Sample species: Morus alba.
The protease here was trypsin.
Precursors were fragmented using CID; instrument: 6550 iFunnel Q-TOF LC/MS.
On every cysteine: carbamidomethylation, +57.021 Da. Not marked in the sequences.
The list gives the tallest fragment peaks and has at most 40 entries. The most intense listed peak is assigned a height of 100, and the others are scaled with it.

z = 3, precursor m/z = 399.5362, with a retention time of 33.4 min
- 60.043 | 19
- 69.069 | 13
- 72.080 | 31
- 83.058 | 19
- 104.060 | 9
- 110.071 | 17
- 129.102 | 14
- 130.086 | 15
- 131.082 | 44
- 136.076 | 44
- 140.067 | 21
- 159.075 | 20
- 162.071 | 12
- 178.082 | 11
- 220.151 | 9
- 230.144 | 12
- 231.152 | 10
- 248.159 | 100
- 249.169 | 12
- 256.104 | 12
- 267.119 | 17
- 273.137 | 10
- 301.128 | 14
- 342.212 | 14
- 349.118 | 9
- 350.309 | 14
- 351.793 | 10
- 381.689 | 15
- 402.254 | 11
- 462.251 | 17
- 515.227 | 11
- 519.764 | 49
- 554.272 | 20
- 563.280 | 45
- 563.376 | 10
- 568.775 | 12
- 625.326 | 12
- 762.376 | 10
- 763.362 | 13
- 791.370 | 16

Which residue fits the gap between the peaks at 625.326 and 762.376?
The interval measures 137.050 and matches histidine (H), residue mass 137.059.

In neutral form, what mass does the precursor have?
The expression (m/z − 1.00728) × 3 evaluates to 1195.587 Da.

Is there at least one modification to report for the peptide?
None to report.

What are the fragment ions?
- y2, 248.159
- y4, 462.251
- y5, 625.326
- y6, 762.376
- y6++, 381.689
- y8++, 519.764
- y9++, 563.280
- b2, 159.075
- y1-H2O, 129.102
- y1-NH3, 130.086
- b5-H2O, 554.272
- a2, 131.082
- internal HY, 301.128
- S immonium, 60.043
- V immonium, 72.080
- H immonium, 110.071
- Y immonium, 136.076

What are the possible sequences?
ASYIHYVDTK
Estimated probability: 99%

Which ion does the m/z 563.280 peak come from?
m/z 563.280 is due to y9++, that is, the last 9 residues (SYIHYVDTK), charge 2+.

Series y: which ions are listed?
y2, y4, y5, y6, y8 and y9.

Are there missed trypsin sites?
None.